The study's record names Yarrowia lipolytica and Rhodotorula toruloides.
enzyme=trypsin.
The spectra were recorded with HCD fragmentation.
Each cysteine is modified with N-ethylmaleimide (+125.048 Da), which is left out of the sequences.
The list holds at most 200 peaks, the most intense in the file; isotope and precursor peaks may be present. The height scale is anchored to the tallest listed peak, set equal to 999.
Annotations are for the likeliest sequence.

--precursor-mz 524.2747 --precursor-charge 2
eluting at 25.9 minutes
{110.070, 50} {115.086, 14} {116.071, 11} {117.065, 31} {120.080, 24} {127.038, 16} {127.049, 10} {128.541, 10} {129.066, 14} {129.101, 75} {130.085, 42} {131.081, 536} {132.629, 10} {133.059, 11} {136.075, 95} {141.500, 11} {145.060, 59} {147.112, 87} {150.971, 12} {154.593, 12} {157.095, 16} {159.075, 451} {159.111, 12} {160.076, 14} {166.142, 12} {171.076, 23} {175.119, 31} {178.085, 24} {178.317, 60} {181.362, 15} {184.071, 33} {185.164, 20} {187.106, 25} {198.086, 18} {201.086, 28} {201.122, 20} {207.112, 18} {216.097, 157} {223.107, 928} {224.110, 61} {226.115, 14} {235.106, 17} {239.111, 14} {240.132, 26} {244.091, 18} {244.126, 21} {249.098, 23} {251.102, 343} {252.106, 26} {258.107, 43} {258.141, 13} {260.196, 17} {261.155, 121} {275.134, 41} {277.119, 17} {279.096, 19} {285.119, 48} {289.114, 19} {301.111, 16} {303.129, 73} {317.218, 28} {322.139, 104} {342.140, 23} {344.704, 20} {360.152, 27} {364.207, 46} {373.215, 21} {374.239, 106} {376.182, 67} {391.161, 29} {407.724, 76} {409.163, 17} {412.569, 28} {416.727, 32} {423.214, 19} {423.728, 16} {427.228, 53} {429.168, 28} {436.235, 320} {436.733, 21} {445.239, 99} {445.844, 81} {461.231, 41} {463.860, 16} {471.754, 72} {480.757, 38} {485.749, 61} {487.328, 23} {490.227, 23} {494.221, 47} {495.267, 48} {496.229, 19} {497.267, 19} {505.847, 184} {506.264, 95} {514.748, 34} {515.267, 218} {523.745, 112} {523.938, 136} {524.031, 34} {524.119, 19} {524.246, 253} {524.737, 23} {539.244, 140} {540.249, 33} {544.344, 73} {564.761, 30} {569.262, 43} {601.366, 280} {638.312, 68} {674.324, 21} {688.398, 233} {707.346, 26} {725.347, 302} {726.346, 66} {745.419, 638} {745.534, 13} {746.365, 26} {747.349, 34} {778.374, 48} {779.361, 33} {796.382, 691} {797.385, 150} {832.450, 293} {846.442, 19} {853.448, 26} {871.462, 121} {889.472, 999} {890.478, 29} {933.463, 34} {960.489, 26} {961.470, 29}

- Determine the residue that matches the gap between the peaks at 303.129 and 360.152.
  The two peaks differ by 57.023; this matches glycine (G), residue mass 57.021.

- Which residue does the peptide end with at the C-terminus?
  K = lysine.

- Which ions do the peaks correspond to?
  147.112 = y1, 260.196 = y2, 317.218 = y3, 374.239 = y4, 487.328 = y5, 544.344 = y6, 601.366 = y7, 688.398 = y8, 344.704 = y8^2+, 745.419 = y9, 373.215 = y9^2+, 832.450 = y10, 416.727 = y10^2+, 889.472 = y11, 445.239 = y11^2+, 480.757 = y12^2+, 159.075 = b2, 216.097 = b3, 303.129 = b4, 360.152 = b5, 129.101 = y1-H2O, 130.085 = y1-NH3, 364.207 = y9-H2O^2+, 407.724 = y10-H2O^2+, 871.462 = y11-H2O, 436.235 = y11-H2O^2+, 471.754 = y12-H2O^2+, 198.086 = b3-H2O, 285.119 = b4-H2O, 342.140 = b5-H2O, 429.168 = b6-H2O, 131.081 = a2, 275.134 = a4, 515.267 = precursor-H2O^2+, 117.065 = int(GS-CO), 127.049 = int(GS-H2O), 129.066 = int(AG), 145.060 = int(GS), 289.114 = int(GSGS), 436.733 = y11-H2O^2+ isotope, 890.478 = y11 isotope

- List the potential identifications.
  1. SAGSGSGGIGGIK (confidence 99%)

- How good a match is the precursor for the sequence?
  Against the calculated m/z of 524.2751, the error is -0.8 ppm.

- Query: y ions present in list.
  y1, y2, y3, y4, y5, y6, y7, y8, y9, y10, y11 and y12.

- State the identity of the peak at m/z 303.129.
  The m/z 303.129 peak is b4, meaning the first 4 residues (SAGS), charge 1+.